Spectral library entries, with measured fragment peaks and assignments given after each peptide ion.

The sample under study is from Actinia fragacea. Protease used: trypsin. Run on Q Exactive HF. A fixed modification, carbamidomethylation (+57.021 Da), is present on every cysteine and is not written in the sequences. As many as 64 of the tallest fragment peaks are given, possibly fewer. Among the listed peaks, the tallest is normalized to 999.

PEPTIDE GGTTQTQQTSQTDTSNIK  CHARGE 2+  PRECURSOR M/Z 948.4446
101.071 71 imm. Q
129.102 85 y1-H2O
147.112 140 y1
185.091 107
198.086 85 b3-H2O
212.102 121 internal TQ-H2O
216.096 133 b3
230.112 332 internal TQ
260.195 131 y2
271.138 71
281.122 142
299.133 457 b4-H2O
313.149 67 internal TTQ-H2O
316.160 89
317.143 127 b4
323.133 66
331.159 110 internal TTQ
334.170 73
340.159 69 internal QTQ-H2O
358.169 113 internal QTQ
374.237 164 y3
392.154 118
409.181 159
410.163 114
427.190 173 b5-H2O
445.200 150 b5
459.214 66 internal TQTQ
461.268 310 y4
493.201 101
510.227 137
511.212 98
528.236 175 b6-H2O
546.249 155 b6
562.315 367 y5
563.274 67
621.255 99
638.283 74
639.270 129
656.293 133 b7-H2O
657.282 104 b7-NH3
674.303 127 b7
677.341 211 y6
767.326 75
778.389 382 y7
784.351 109 b8-H2O
885.396 94 b9-H2O
889.420 74 y8-NH3
906.449 202 y8
930.339 101
930.430 98
939.437 76 precursor-H2O^2
993.479 706 y9
1077.492 67 y10-NH3
1094.525 999 y10
1204.564 96 y11-H2O
1205.560 307 y11-NH3
1222.582 512 y11
1332.622 86 y12-H2O
1333.620 279 y12-NH3
1350.641 435 y12
1433.663 105
1451.687 794 y13
1562.711 75 y14-NH3
1579.737 98 y14
Probability correct: 90%

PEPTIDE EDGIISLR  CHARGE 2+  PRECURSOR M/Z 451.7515
101.071 36
102.055 105 a1
104.053 34
110.071 76
112.087 43 imm. R-NH3
120.080 267
129.102 134
130.065 40
130.086 77
136.075 132
141.102 32
143.117 270 internal GI-CO
147.112 120
155.081 64
157.133 100
158.092 59 y1-NH3
159.091 31
171.112 30 internal GI
173.128 92 internal IS-CO
175.089 37
175.118 302 y1
181.060 65
186.123 33
187.143 30
197.127 38
199.071 91
199.180 47
200.139 30
201.122 81 internal IS
210.453 148
216.112 31
217.081 58 a2
223.107 37
227.065 160 b2-H2O
228.135 31
244.093 29
245.076 76 b2
265.093 37
283.102 49
284.086 51 b3-H2O
288.202 56 y2
302.097 108 b3
343.233 51
351.164 278
358.206 56 y3-NH3
369.175 208
371.664 32
375.233 508 y3
397.169 60 b4-H2O
406.682 66
414.269 100
470.304 33 y4-H2O
488.316 999 y4
499.193 53
546.240 28
546.283 44
584.242 134
601.402 57 y5
640.783 36
658.422 297 y6
692.344 39
773.445 77 y7
810.140 28
899.985 29
Probability correct: 99%